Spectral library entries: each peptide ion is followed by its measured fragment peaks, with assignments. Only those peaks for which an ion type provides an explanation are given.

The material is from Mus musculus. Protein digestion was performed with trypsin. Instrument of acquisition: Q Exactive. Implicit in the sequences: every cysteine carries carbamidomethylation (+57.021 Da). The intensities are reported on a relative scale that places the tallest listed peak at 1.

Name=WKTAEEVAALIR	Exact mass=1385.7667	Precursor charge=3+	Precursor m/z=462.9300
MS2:
543.364	1.00 y5
472.328	0.61 y4
175.119	0.48 y1
159.092	0.39 imm. W
401.287	0.38 y3
102.056	0.35 imm. E
288.204	0.18 y2
642.429	0.13 y6
298.156	0.12 b2-NH3
Conf.: 0.99

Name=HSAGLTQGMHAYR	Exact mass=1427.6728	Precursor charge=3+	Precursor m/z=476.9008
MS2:
110.072	1.00 imm. H
175.119	0.49 y1
136.076	0.30 imm. Y
101.072	0.16 imm. Q
225.099	0.09 b2
734.338	0.09 y6
448.233	0.08 b5-H2O
677.336	0.08 b7-H2O
409.221	0.07 y3
158.092	0.07 y1-NH3
104.053	0.06 imm. M
216.098	0.06 int SAG
466.243	0.06 b5
112.087	0.06 imm. R-NH3
353.158	0.06 b4
273.643	0.05 y4++
549.282	0.05 b6-H2O
Conf.: 0.99

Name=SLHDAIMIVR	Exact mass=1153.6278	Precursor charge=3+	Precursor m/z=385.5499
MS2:
86.097	1.00 imm. L/I
175.119	0.32 y1
104.053	0.32 imm. M
387.272	0.30 y3
518.312	0.24 y4
110.072	0.24 imm. H
274.187	0.22 y2
524.247	0.20 b5
453.209	0.13 b4
253.093	0.11 int HD
257.161	0.08 y2-NH3
217.137	0.08 int IM-CO
338.183	0.06 b3
173.129	0.06 a2
324.130	0.06 int HDA
185.165	0.05 int IV-CO
637.332	0.05 b6
158.093	0.05 y1-NH3
496.252	0.04 a5
245.132	0.04 int IM
213.160	0.04 int IV
320.172	0.03 b3-H2O
201.123	0.03 b2
437.214	0.03 int LHDA
88.040	0.03 imm. D
112.087	0.02 imm. R-NH3
609.334	0.02 a6
506.238	0.02 b5-H2O
251.151	0.02 int LH
Conf.: 0.99

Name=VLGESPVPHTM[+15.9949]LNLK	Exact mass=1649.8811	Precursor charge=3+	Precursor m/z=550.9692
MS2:
185.165	1.00 a2
969.519	0.45 y8
485.264	0.42 y8++
129.103	0.41 y1-H2O
147.113	0.39 y1
905.521	0.38 y8-CH4SO
130.087	0.29 y1-NH3
213.160	0.25 b2
260.197	0.14 y2
583.324	0.11 y10++
720.371	0.11 y13++ iso1
274.103	0.11 int GES
719.871	0.11 y13++
453.264	0.10 y8-CH4SO++
371.156	0.10 int GESP
284.161	0.10 int SPV
476.262	0.09 y8-H2O++
735.404	0.09 y6
671.410	0.08 y6-CH4SO
436.734	0.07 y7++
Conf.: 0.99